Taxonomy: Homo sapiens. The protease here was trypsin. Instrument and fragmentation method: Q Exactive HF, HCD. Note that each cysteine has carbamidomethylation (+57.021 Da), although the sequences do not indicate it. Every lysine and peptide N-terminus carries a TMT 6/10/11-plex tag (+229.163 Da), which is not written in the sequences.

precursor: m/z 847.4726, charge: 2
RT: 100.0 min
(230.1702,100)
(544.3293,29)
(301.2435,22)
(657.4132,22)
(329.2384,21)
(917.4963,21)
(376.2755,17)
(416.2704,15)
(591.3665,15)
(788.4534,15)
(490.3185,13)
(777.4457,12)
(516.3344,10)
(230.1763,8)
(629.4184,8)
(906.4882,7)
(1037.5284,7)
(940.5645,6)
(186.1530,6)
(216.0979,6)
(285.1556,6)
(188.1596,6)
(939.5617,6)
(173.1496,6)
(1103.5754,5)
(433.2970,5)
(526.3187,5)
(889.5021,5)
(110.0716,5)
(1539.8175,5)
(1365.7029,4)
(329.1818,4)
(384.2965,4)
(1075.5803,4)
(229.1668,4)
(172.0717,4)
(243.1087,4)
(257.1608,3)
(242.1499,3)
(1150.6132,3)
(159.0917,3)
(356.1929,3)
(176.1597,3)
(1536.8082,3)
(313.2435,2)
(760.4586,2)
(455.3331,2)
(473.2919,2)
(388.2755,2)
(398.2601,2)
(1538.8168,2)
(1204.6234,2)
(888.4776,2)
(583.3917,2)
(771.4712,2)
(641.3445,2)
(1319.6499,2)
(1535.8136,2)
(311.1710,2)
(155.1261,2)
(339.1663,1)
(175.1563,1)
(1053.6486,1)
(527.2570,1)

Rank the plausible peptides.
VSQLMEWTNK (confidence 99%)

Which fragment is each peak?
230.1702 → cleaved tag
544.3293 → b3
301.2435 → a1
657.4132 → b4
329.2384 → b1
917.4963 → b6
376.2755 → y1
416.2704 → b2
591.3665 → y3
788.4534 → b5
490.3185 → y2
777.4457 → y4
516.3344 → a3
629.4184 → a4
906.4882 → y5
1037.5284 → y6
216.0979 → int. SQ
1103.5754 → b7
526.3187 → b3-H2O
889.5021 → a6
1365.7029 → y9
329.1818 → int. SQL
1075.5803 → a7
242.1499 → int. QL
1150.6132 → y7
159.0917 → imm(W)
760.4586 → a5
473.2919 → y2-NH3
388.2755 → a2
398.2601 → b2-H2O
1204.6234 → b8
888.4776 → y5-H2O
311.1710 → int. SQL-H2O

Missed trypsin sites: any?
No.

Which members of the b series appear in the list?
b1, b2, b3, b4, b5, b6, b7 and b8.